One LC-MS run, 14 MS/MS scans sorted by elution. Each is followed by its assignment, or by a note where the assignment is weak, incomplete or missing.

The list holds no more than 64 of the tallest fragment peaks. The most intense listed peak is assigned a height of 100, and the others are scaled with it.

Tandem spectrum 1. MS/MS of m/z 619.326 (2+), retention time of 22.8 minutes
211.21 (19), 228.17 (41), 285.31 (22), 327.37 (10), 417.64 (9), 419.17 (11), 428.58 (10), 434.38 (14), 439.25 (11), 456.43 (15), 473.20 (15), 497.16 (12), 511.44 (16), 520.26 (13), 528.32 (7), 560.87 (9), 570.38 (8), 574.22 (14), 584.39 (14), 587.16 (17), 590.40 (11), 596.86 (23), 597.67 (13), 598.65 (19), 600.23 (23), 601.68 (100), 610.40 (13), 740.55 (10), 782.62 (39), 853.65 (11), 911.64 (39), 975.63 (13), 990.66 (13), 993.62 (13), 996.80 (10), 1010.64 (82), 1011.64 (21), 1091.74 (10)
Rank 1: VQVEYK[Carbamidomethyl]GETK
Confidence: uncertain, 55%
Other contenders: VQVEYKGE[Carbamidomethyl]TK (outside chance, 15%)
Too few site-determining ions to place the modification firmly.
Neutral mass: 1236.637 Da
Peak labels (best match):
211.21 19 b(2)-NH3
228.17 41 b(2)
285.31 22 ?
327.37 10 b(3)
417.64 9 ?
419.17 11 ?
428.58 10 ?
434.38 14 y(4)
439.25 11 ?
456.43 15 b(4)
473.20 15 ?
497.16 12 ?
511.44 16 ?
520.26 13 ?
528.32 7 ?
560.87 9 ?
570.38 8 ?
574.22 14 ?
584.39 14 ?
587.16 17 ?
590.40 11 ?
596.86 23 ?
597.67 13 ?
598.65 19 ?
600.23 23 ?
601.68 100 ?
610.40 13 precursor-H2O²⁺
740.55 10 ?
782.62 39 y(6)
853.65 11 ?
911.64 39 y(7)
975.63 13 ?
990.66 13 b(8)
993.62 13 y(8)-NH3
996.80 10 ?
1010.64 82 y(8)
1011.64 21 y(8) 13C
1091.74 10 b(9)

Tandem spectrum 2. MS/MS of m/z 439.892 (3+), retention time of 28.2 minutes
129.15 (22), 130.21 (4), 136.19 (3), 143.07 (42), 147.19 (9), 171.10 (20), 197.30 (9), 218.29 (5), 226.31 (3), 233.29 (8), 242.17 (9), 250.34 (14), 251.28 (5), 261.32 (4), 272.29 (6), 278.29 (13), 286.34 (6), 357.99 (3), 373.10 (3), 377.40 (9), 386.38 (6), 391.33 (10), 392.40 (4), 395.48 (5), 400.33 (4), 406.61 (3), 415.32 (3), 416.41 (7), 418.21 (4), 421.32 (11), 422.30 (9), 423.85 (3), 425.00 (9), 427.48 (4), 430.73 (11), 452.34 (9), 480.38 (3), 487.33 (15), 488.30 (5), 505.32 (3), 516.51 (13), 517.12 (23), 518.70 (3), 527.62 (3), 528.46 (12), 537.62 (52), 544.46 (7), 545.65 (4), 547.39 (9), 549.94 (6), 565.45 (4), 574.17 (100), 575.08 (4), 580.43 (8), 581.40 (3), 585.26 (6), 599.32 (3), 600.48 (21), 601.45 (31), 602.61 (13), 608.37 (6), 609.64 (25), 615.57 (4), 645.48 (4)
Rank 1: [Carbamidomethyl]-LDEREAGITEK
Confidence: favoured, 75%
Other contenders: LD[Carbamidomethyl]EREAGITEK (outside chance, 10%)
Too few site-determining ions to place the modification firmly.
Neutral mass: 1316.654 Da
Peak labels (best match):
129.15 22 y(1)-H2O
130.21 4 ?
136.19 3 ?
143.07 42 a(1)
147.19 9 y(1)
171.10 20 b(1)
197.30 9 ?
218.29 5 ?
226.31 3 ?
233.29 8 ?
242.17 9 ?
250.34 14 ?
251.28 5 ?
261.32 4 ?
272.29 6 ?
278.29 13 ?
286.34 6 ?
357.99 3 ?
373.10 3 ?
377.40 9 y(3) or b(6)-H2O²⁺
386.38 6 ?
391.33 10 ?
392.40 4 ?
395.48 5 ?
400.33 4 ?
406.61 3 ?
415.32 3 b(3)
416.41 7 ?
418.21 4 ?
421.32 11 ?
422.30 9 ?
423.85 3 ?
425.00 9 ?
427.48 4 ?
430.73 11 ?
452.34 9 y(8)²⁺
480.38 3 ?
487.33 15 ?
488.30 5 ?
505.32 3 ?
516.51 13 ?
517.12 23 y(9)²⁺
518.70 3 ?
527.62 3 ?
528.46 12 ?
537.62 52 ?
544.46 7 ?
545.65 4 ?
547.39 9 y(5)
549.94 6 ?
565.45 4 ?
574.17 100 y(10)²⁺
575.08 4 ?
580.43 8 ?
581.40 3 ?
585.26 6 ?
599.32 3 ?
600.48 21 ?
601.45 31 ?
602.61 13 ?
608.37 6 ?
609.64 25 ?
615.57 4 ?
645.48 4 ?

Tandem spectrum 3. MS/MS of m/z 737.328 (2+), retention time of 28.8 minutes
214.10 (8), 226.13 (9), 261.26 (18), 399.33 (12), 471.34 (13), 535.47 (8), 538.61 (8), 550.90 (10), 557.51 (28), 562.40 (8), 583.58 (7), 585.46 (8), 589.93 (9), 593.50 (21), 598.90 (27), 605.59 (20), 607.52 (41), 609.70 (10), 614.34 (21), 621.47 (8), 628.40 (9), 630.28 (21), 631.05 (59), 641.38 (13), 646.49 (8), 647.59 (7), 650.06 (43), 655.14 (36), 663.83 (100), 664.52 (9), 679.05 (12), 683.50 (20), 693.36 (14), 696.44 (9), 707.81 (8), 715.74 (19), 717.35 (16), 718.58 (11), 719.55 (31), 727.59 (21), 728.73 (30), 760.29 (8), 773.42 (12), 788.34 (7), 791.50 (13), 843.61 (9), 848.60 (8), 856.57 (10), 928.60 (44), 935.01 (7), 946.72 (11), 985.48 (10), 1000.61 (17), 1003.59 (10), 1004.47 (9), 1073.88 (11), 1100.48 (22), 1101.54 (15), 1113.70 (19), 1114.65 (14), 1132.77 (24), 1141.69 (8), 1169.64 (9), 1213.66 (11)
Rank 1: VNKEC[Carbamidomethyl]C[Carbamidomethyl]HGDLLE
Confidence: secure, 99%
Modifications: carbamidomethylation on C5 and carbamidomethylation on C6; Neutral mass: 1472.641 Da; Cleavage: one end was not made by the enzyme
Peak labels:
214.10 8 b(2)
226.13 9 ?
261.26 18 y(2)
399.33 12 ?
471.34 13 b(4)
535.47 8 ?
538.61 8 ?
550.90 10 ?
557.51 28 ?
562.40 8 ?
583.58 7 ?
585.46 8 ?
589.93 9 ?
593.50 21 ?
598.90 27 ?
605.59 20 ?
607.52 41 b(10)²⁺
609.70 10 ?
614.34 21 b(5)-NH3
621.47 8 ?
628.40 9 ?
630.28 21 ?
631.05 59 y(10)²⁺
641.38 13 ?
646.49 8 ?
647.59 7 ?
650.06 43 ?
655.14 36 ?
663.83 100 b(11)²⁺
664.52 9 ?
679.05 12 ?
683.50 20 y(6)
693.36 14 ?
696.44 9 ?
707.81 8 ?
715.74 19 ?
717.35 16 ?
718.58 11 ?
719.55 31 ?
727.59 21 ?
728.73 30 precursor-H2O²⁺
760.29 8 ?
773.42 12 b(6)-H2O
788.34 7 ?
791.50 13 b(6)
843.61 9 y(7)
848.60 8 ?
856.57 10 ?
928.60 44 b(7)
935.01 7 ?
946.72 11 ?
985.48 10 b(8)
1000.61 17 ?
1003.59 10 y(8)
1004.47 9 ?
1073.88 11 ?
1100.48 22 b(9)
1101.54 15 b(9) 13C
1113.70 19 ?
1114.65 14 ?
1132.77 24 y(9)
1141.69 8 ?
1169.64 9 ?
1213.66 11 b(10)

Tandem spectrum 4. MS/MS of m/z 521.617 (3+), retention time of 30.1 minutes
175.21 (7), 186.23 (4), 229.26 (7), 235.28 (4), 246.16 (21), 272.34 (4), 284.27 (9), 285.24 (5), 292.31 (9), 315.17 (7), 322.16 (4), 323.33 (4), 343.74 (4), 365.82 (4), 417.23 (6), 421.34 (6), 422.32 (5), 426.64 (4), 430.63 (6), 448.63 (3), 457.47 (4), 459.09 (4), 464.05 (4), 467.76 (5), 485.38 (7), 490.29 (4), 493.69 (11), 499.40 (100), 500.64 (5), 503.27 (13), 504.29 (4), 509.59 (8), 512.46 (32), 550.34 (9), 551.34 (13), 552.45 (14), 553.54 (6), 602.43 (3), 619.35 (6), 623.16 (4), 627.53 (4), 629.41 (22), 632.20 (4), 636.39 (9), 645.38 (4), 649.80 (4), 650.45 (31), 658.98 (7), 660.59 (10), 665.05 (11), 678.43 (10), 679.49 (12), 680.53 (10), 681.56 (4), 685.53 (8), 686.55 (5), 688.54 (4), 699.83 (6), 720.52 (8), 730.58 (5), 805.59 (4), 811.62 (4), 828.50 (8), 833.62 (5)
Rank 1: [Carbamidomethyl]-PHPYPALTPEQKK
Confidence: uncertain, 45%
Other contenders: PH[Carbamidomethyl]PYPALTPEQKK (outside chance, 30%)
Too few site-determining ions to place the modification firmly.
Neutral mass: 1561.829 Da
Peak labels (best match):
175.21 7 ?
186.23 4 ?
229.26 7 ?
235.28 4 ?
246.16 21 ?
272.34 4 ?
284.27 9 ?
285.24 5 ?
292.31 9 b(2)
315.17 7 ?
322.16 4 ?
323.33 4 ?
343.74 4 ?
365.82 4 y(6)²⁺
417.23 6 ?
421.34 6 ?
422.32 5 ?
426.64 4 ?
430.63 6 ?
448.63 3 ?
457.47 4 ?
459.09 4 ?
464.05 4 ?
467.76 5 ?
485.38 7 ?
490.29 4 ?
493.69 11 ?
499.40 100 ?
500.64 5 ?
503.27 13 ?
504.29 4 ?
509.59 8 ?
512.46 32 ?
550.34 9 ?
551.34 13 ?
552.45 14 b(4)
553.54 6 b(4) 13C
602.43 3 ?
619.35 6 ?
623.16 4 ?
627.53 4 ?
629.41 22 y(5)
632.20 4 ?
636.39 9 ?
645.38 4 ?
649.80 4 ?
650.45 31 ?
658.98 7 ?
660.59 10 ?
665.05 11 ?
678.43 10 ?
679.49 12 ?
680.53 10 ?
681.56 4 ?
685.53 8 ?
686.55 5 ?
688.54 4 ?
699.83 6 ?
720.52 8 b(6)
730.58 5 y(6)
805.59 4 ?
811.62 4 ?
828.50 8 ?
833.62 5 b(7)

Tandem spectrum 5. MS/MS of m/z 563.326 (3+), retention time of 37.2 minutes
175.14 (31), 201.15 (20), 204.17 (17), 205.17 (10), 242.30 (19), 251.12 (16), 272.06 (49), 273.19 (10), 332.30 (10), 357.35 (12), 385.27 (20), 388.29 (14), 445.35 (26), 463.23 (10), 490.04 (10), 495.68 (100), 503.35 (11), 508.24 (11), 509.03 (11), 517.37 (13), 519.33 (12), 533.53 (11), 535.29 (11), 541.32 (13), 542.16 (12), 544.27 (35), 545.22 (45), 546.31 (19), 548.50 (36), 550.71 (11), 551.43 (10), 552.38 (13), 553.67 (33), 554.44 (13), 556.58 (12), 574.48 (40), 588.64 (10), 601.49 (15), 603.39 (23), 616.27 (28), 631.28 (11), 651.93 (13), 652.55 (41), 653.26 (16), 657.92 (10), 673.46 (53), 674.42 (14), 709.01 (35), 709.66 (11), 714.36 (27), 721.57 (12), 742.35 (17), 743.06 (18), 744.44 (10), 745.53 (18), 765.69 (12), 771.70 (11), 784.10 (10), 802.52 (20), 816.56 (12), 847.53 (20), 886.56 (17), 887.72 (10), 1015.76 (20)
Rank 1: TGLIKGSGTAEVELK[Carbamidomethyl]K
Confidence: uncertain, 40%
Other contenders: TGLIKGSGTAEVELKK[Carbamidomethyl] (outside chance, 20%); TGLIKGSGTAEVE[Carbamidomethyl]LKK (outside chance, 10%)
Too few site-determining ions to place the modification firmly.
Neutral mass: 1686.956 Da
Peak labels (best match):
175.14 31 ?
201.15 20 ?
204.17 17 ?
205.17 10 ?
242.30 19 ?
251.12 16 ?
272.06 49 b(3)
273.19 10 ?
332.30 10 y(2)
357.35 12 ?
385.27 20 b(4)
388.29 14 ?
445.35 26 y(3)
463.23 10 ?
490.04 10 ?
495.68 100 ?
503.35 11 ?
508.24 11 b(11)²⁺
509.03 11 ?
517.37 13 ?
519.33 12 ?
533.53 11 ?
535.29 11 ?
541.32 13 ?
542.16 12 ?
544.27 35 ?
545.22 45 ?
546.31 19 ?
548.50 36 ?
550.71 11 ?
551.43 10 ?
552.38 13 b(6)-H2O
553.67 33 ?
554.44 13 ?
556.58 12 ?
574.48 40 y(4)
588.64 10 y(11)²⁺
601.49 15 ?
603.39 23 ?
616.27 28 ?
631.28 11 ?
651.93 13 ?
652.55 41 y(12)²⁺
653.26 16 ?
657.92 10 ?
673.46 53 y(5)
674.42 14 y(5) 13C
709.01 35 y(13)²⁺
709.66 11 ?
714.36 27 b(8)
721.57 12 ?
742.35 17 ?
743.06 18 ?
744.44 10 ?
745.53 18 ?
765.69 12 y(14)²⁺
771.70 11 b(15)²⁺
784.10 10 ?
802.52 20 y(6)
816.56 12 ?
847.53 20 ?
886.56 17 b(10)
887.72 10 b(10) 13C
1015.76 20 ?

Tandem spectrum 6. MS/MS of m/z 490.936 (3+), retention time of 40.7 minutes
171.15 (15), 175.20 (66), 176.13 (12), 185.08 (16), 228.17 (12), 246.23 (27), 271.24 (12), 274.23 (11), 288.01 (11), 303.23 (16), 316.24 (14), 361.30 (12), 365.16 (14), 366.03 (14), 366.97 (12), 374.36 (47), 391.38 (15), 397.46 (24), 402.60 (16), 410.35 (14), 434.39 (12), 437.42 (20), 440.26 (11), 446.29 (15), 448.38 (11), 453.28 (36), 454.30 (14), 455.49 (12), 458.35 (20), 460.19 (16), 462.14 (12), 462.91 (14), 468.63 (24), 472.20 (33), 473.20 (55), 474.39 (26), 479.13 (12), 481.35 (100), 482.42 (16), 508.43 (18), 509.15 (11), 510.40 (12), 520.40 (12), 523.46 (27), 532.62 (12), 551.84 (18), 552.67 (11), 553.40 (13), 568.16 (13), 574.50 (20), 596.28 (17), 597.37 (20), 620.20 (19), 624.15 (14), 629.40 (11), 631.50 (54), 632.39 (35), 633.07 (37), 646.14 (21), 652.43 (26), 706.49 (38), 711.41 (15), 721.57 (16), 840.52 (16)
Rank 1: unidentified
Neutral mass: 1469.786 Da

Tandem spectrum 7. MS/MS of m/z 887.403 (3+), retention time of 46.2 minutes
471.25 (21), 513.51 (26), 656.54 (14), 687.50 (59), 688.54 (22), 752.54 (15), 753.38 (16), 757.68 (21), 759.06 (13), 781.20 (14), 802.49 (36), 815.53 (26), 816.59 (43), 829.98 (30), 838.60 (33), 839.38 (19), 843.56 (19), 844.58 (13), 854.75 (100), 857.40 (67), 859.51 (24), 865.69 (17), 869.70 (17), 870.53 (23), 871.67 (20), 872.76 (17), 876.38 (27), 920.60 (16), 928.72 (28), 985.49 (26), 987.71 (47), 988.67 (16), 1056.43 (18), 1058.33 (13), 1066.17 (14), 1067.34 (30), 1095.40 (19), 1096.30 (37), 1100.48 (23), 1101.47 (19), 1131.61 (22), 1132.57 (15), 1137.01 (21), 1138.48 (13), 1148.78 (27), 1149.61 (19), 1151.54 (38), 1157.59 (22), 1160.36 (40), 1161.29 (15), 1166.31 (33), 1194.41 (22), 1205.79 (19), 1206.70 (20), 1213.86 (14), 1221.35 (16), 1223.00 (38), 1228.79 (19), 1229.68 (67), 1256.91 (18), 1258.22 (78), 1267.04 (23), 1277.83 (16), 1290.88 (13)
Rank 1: no peptide assigned
Neutral mass: 2659.187 Da

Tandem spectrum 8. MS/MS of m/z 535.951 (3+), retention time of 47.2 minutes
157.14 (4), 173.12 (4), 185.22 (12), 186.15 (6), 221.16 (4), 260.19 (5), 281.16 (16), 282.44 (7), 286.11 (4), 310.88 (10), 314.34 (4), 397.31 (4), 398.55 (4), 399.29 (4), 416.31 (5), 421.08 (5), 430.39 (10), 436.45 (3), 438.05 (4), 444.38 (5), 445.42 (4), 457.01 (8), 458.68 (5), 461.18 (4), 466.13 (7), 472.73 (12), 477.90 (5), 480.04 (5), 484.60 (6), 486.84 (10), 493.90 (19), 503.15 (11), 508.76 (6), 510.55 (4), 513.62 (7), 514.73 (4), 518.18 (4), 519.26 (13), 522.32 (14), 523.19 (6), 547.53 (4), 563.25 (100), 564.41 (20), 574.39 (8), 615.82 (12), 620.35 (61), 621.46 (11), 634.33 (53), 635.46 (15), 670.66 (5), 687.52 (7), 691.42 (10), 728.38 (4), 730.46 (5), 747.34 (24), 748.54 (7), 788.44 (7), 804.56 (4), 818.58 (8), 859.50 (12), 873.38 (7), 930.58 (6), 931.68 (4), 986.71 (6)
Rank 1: [Carbamidomethyl]-MQKEITALAPSTMK
Confidence: outside chance, 35%
Other contenders: MQK[Carbamidomethyl]EITALAPSTMK (outside chance, 15%); M[Carbamidomethyl]QKEITALAPSTMK (outside chance, 15%); MQKE[Carbamidomethyl]ITALAPSTMK (outside chance, 5%)
Too few site-determining ions to place the modification firmly.
Neutral mass: 1604.831 Da
Peak labels (best match):
157.14 4 ?
173.12 4 ?
185.22 12 ?
186.15 6 ?
221.16 4 ?
260.19 5 y(2)-H2O
281.16 16 ?
282.44 7 ?
286.11 4 ?
310.88 10 ?
314.34 4 ?
397.31 4 ?
398.55 4 ?
399.29 4 ?
416.31 5 ?
421.08 5 ?
430.39 10 b(7)²⁺
436.45 3 ?
438.05 4 ?
444.38 5 ?
445.42 4 ?
457.01 8 ?
458.68 5 ?
461.18 4 ?
466.13 7 ?
472.73 12 ?
477.90 5 ?
480.04 5 ?
484.60 6 ?
486.84 10 b(8)²⁺
493.90 19 ?
503.15 11 ?
508.76 6 ?
510.55 4 ?
513.62 7 ?
514.73 4 ?
518.18 4 ?
519.26 13 ?
522.32 14 b(9)²⁺
523.19 6 ?
547.53 4 ?
563.25 100 y(5)
564.41 20 y(5) 13C
574.39 8 b(4)
615.82 12 ?
620.35 61 ?
621.46 11 ?
634.33 53 y(6)
635.46 15 y(6) 13C
670.66 5 ?
687.52 7 b(5)
691.42 10 ?
728.38 4 ?
730.46 5 ?
747.34 24 y(7)
748.54 7 y(7) 13C
788.44 7 b(6)
804.56 4 ?
818.58 8 y(8)
859.50 12 b(7)
873.38 7 ?
930.58 6 ?
931.68 4 ?
986.71 6 ?

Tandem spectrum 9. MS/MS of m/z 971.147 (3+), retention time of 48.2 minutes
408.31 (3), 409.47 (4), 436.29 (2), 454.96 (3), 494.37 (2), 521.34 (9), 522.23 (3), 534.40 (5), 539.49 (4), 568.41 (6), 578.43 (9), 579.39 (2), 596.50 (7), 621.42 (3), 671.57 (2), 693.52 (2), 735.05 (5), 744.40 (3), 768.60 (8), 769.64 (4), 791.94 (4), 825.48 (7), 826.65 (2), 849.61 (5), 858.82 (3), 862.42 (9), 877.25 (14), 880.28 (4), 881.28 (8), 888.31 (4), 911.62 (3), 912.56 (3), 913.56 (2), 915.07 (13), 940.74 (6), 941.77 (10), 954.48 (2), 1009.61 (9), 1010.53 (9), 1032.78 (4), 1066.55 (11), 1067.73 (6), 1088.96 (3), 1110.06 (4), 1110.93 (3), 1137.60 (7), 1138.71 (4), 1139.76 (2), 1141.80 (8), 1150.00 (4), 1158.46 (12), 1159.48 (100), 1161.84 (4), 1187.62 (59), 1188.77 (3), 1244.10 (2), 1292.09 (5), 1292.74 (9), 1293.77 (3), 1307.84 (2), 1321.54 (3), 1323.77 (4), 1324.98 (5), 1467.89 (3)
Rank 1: GLTGPIGPP[Oxidation]GPAGAP[Oxidation]GDKGEAGP[Oxidation]SGPP[Oxidation]GPTGAR
Confidence: uncertain, 45%
Other contenders: GLTGPIGPPGP[Oxidation]AGAP[Oxidation]GDKGEAGP[Oxidation]SGPP[Oxidation]GPTGAR (outside chance, 10%)
Too few site-determining ions to place the modification firmly.
Neutral mass: 2910.419 Da
Peak labels (best match):
408.31 3 b(5)-H2O
409.47 4 ?
436.29 2 ?
454.96 3 ?
494.37 2 ?
521.34 9 b(6)-H2O
522.23 3 b(6)-H2O 13C
534.40 5 ?
539.49 4 b(6)
568.41 6 ?
578.43 9 b(7)-H2O
579.39 2 b(7)-H2O 13C
596.50 7 b(7)
621.42 3 ?
671.57 2 y(7)
693.52 2 b(8)
735.05 5 ?
744.40 3 ?
768.60 8 y(8)
769.64 4 y(8) 13C
791.94 4 ?
825.48 7 y(9)
826.65 2 y(9) 13C
849.61 5 ?
858.82 3 ?
862.42 9 ?
877.25 14 y(19)²⁺
880.28 4 ?
881.28 8 ?
888.31 4 ?
911.62 3 ?
912.56 3 ?
913.56 2 ?
915.07 13 ?
940.74 6 ?
941.77 10 ?
954.48 2 ?
1009.61 9 ?
1010.53 9 ?
1032.78 4 ?
1066.55 11 ?
1067.73 6 ?
1088.96 3 ?
1110.06 4 y(25)²⁺
1110.93 3 ?
1137.60 7 ?
1138.71 4 ?
1139.76 2 ?
1141.80 8 ?
1150.00 4 ?
1158.46 12 y(26)²⁺
1159.48 100 b(14)
1161.84 4 ?
1187.62 59 ?
1188.77 3 ?
1244.10 2 ?
1292.09 5 ?
1292.74 9 ?
1293.77 3 ?
1307.84 2 ?
1321.54 3 ?
1323.77 4 ?
1324.98 5 ?
1467.89 3 y(16)

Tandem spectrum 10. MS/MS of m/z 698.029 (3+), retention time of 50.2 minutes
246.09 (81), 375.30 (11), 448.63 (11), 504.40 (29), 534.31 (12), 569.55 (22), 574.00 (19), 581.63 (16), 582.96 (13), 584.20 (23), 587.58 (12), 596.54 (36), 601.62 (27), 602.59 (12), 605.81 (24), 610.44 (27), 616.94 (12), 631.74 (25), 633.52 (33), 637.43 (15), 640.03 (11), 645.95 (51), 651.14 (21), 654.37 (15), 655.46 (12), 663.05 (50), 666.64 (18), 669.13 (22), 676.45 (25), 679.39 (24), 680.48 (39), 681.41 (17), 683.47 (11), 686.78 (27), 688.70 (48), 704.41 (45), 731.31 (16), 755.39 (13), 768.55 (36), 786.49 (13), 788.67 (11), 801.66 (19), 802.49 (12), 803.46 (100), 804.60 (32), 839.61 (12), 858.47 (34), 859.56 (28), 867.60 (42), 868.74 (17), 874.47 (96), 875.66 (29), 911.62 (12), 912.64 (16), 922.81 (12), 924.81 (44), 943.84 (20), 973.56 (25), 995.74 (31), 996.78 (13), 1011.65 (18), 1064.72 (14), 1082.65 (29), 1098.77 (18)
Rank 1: no reliable match
Neutral mass: 2091.065 Da

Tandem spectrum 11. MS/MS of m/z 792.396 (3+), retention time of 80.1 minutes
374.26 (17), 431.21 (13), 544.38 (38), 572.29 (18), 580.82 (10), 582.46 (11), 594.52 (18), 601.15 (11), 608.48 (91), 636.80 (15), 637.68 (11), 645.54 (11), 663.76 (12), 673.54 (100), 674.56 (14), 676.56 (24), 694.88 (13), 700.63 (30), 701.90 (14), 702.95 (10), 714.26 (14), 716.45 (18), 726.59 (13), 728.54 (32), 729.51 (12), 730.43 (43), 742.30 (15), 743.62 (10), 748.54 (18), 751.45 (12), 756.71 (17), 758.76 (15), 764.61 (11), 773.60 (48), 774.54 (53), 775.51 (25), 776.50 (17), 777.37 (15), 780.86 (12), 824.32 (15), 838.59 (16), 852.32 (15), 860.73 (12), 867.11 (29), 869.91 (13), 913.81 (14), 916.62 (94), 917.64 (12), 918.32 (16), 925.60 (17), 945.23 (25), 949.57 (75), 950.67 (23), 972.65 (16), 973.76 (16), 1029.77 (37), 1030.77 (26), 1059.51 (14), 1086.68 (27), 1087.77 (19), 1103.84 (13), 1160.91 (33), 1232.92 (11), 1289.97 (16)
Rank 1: no peptide assigned
Neutral mass: 2374.166 Da

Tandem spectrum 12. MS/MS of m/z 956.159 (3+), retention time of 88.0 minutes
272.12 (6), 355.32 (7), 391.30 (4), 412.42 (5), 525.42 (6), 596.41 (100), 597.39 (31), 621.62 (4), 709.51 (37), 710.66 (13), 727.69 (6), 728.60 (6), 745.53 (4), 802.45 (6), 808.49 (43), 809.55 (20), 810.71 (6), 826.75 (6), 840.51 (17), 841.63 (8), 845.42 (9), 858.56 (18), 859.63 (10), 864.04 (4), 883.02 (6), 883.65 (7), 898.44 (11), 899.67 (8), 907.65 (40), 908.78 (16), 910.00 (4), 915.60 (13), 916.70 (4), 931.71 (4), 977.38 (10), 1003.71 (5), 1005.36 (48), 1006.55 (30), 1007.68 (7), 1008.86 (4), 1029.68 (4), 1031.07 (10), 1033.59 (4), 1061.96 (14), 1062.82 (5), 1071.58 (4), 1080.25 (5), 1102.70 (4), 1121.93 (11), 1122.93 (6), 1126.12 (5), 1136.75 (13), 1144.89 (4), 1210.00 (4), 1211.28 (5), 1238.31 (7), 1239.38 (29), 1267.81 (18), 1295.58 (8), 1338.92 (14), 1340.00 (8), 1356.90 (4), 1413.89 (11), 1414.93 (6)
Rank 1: GYLGPEQLPDC[Carbamidomethyl]LK[Carbamidomethyl]GC[Carbamidomethyl]DVVVIPAGVPR
Confidence: outside chance, 35%
Other contenders: GYLGPEQLPD[Carbamidomethyl]C[Carbamidomethyl]LKGC[Carbamidomethyl]DVVVIPAGVPR (outside chance, 25%)
Too few site-determining ions to place the modification firmly.
Neutral mass: 2865.455 Da
Peak labels (best match):
272.12 6 y(2)
355.32 7 y(7)²⁺
391.30 4 b(4)
412.42 5 ?
525.42 6 ?
596.41 100 y(6)
597.39 31 y(6) 13C
621.62 4 ?
709.51 37 y(7)
710.66 13 y(7) 13C
727.69 6 ?
728.60 6 ?
745.53 4 b(7)
802.45 6 ?
808.49 43 y(8)
809.55 20 y(8) 13C
810.71 6 ?
826.75 6 ?
840.51 17 b(8)-H2O
841.63 8 b(8)-H2O 13C
845.42 9 y(23)³⁺
858.56 18 b(8)
859.63 10 b(8) 13C
864.04 4 ?
883.02 6 y(24)³⁺
883.65 7 ?
898.44 11 ?
899.67 8 ?
907.65 40 y(9)
908.78 16 y(9) 13C
910.00 4 ?
915.60 13 ?
916.70 4 ?
931.71 4 ?
977.38 10 ?
1003.71 5 ?
1005.36 48 y(18)²⁺
1006.55 30 ?
1007.68 7 ?
1008.86 4 ?
1029.68 4 ?
1031.07 10 ?
1033.59 4 ?
1061.96 14 y(19)²⁺
1062.82 5 ?
1071.58 4 ?
1080.25 5 ?
1102.70 4 ?
1121.93 11 y(11)
1122.93 6 y(11) 13C
1126.12 5 ?
1136.75 13 ?
1144.89 4 ?
1210.00 4 ?
1211.28 5 b(22)-H2O²⁺
1238.31 7 ?
1239.38 29 ?
1267.81 18 ?
1295.58 8 ?
1338.92 14 y(13)
1340.00 8 y(13) 13C
1356.90 4 ?
1413.89 11 ?
1414.93 6 ?

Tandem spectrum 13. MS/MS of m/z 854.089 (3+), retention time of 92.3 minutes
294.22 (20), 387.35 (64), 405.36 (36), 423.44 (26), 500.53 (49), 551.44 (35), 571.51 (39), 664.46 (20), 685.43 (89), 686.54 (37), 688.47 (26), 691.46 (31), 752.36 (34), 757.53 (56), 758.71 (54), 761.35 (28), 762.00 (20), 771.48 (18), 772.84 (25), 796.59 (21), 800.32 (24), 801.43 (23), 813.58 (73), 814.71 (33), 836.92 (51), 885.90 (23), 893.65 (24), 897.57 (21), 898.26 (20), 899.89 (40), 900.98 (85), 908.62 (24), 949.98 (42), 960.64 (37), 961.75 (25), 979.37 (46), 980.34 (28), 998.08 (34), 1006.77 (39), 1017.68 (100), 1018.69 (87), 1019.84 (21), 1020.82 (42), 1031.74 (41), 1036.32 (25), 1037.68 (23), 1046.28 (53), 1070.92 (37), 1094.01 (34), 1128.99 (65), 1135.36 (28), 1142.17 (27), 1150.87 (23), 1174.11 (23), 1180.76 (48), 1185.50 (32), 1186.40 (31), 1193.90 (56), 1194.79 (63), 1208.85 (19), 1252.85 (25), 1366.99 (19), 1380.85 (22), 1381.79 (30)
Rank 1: TNC[Carbamidomethyl]DLYEK[Carbamidomethyl]LGEYGFQNAILVR
Confidence: outside chance, 30%
Other contenders: TNC[Carbamidomethyl]DLYEKLGE[Carbamidomethyl]YGFQNAILVR (outside chance, 20%); TNC[Carbamidomethyl]DLYE[Carbamidomethyl]KLGEYGFQNAILVR (outside chance, 20%)
Too few site-determining ions to place the modification firmly.
Neutral mass: 2559.245 Da
Peak labels (best match):
294.22 20 ?
387.35 64 y(3)
405.36 36 ?
423.44 26 ?
500.53 49 y(4)
551.44 35 ?
571.51 39 y(5)
664.46 20 ?
685.43 89 y(6)
686.54 37 y(6) 13C
688.47 26 ?
691.46 31 ?
752.36 34 ?
757.53 56 ?
758.71 54 ?
761.35 28 ?
762.00 20 ?
771.48 18 ?
772.84 25 b(12)²⁺
796.59 21 y(7)-NH3
800.32 24 ?
801.43 23 ?
813.58 73 y(7)
814.71 33 y(7) 13C
836.92 51 ?
885.90 23 ?
893.65 24 ?
897.57 21 y(15)²⁺
898.26 20 ?
899.89 40 ?
900.98 85 ?
908.62 24 ?
949.98 42 ?
960.64 37 y(8)
961.75 25 y(8) 13C
979.37 46 y(16)²⁺
980.34 28 ?
998.08 34 ?
1006.77 39 ?
1017.68 100 y(9)
1018.69 87 ?
1019.84 21 ?
1020.82 42 ?
1031.74 41 ?
1036.32 25 ?
1037.68 23 ?
1046.28 53 ?
1070.92 37 ?
1094.01 34 ?
1128.99 65 ?
1135.36 28 b(19)-H2O²⁺
1142.17 27 ?
1150.87 23 ?
1174.11 23 ?
1180.76 48 y(10)
1185.50 32 ?
1186.40 31 ?
1193.90 56 b(20)²⁺
1194.79 63 ?
1208.85 19 ?
1252.85 25 ?
1366.99 19 ?
1380.85 22 b(11)
1381.79 30 ?

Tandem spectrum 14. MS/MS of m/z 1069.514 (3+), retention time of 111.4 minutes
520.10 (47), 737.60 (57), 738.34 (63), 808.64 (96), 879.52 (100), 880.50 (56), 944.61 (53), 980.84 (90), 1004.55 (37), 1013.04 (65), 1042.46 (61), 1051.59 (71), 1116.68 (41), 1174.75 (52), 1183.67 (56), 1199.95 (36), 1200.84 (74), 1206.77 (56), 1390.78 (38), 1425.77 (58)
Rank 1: no peptide assigned
Neutral mass: 3205.520 Da

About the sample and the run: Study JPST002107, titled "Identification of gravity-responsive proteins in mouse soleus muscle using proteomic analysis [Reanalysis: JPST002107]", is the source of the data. The sample analysed here came from Mus musculus. Experimental condition: strain: C57BL/6J; material: soleus muscle; treatment: spaceflight. The proteins had been digested by trypsin. MS/MS acquired on LTQ Orbitrap Elite. MS2 resolution: low (0.5 m/z tolerance).